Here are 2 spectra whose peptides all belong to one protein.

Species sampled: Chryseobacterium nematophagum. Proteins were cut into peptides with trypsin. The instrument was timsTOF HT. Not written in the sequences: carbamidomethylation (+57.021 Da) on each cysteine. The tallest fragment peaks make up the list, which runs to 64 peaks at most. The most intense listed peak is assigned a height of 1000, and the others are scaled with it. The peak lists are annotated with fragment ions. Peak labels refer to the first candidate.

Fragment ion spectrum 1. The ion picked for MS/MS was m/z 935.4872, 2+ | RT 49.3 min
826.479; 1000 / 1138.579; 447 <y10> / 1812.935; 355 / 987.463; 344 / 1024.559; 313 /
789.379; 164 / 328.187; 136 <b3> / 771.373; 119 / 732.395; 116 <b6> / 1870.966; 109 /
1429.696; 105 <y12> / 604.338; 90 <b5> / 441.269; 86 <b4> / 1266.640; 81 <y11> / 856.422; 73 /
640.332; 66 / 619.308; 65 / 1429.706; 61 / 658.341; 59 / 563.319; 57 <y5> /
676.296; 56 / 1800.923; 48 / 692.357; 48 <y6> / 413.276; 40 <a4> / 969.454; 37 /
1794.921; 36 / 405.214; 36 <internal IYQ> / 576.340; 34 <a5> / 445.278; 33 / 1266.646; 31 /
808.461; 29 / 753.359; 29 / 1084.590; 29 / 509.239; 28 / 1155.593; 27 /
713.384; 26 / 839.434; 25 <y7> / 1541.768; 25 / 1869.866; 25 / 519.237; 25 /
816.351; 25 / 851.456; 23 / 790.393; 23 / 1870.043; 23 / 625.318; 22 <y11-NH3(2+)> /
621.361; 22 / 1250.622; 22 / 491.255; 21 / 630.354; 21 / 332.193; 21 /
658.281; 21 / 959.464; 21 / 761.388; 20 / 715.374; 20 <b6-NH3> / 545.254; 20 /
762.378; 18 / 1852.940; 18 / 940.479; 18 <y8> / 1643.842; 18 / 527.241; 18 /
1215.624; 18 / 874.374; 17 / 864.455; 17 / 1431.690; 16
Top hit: IDVIYQPTTFEPTAFK (99%)

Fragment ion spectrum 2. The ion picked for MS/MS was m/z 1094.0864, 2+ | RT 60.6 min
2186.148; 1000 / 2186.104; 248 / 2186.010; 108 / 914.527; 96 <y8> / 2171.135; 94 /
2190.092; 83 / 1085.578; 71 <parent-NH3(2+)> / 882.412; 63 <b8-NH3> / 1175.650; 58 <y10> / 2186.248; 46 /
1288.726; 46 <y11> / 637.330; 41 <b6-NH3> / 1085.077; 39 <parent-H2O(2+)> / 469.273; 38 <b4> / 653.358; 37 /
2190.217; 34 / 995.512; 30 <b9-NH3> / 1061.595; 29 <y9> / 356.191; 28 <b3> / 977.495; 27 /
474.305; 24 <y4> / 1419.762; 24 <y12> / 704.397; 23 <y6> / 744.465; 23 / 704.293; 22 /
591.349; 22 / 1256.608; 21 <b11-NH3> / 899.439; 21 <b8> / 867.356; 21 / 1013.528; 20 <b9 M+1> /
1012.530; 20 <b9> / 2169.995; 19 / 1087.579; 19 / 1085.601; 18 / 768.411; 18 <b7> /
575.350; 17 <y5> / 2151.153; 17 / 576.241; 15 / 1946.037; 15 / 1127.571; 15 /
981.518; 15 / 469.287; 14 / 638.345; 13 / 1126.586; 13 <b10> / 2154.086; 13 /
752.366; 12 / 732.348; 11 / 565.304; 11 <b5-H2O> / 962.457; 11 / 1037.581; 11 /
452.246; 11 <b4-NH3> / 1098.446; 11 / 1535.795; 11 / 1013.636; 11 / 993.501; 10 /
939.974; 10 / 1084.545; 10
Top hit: QNLINANMINFPLETSVIR (99%)
Looks chimeric with: SDLEMQYETLQEELM(+15.99)ALK/2 at m/z 1094.02, with y5 (591.349), b6 (704.293), b7 (867.356), y8 (977.495)

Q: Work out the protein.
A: RHS repeat protein (D1632_08815, A0A3M7LCD3).

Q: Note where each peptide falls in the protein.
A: IDVIYQPTTFEPTAFK (206-221), QNLINANMINFPLETSVIR (914-932).

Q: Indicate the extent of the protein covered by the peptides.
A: The peptides include 35 of the 1122 residues of the protein (3%).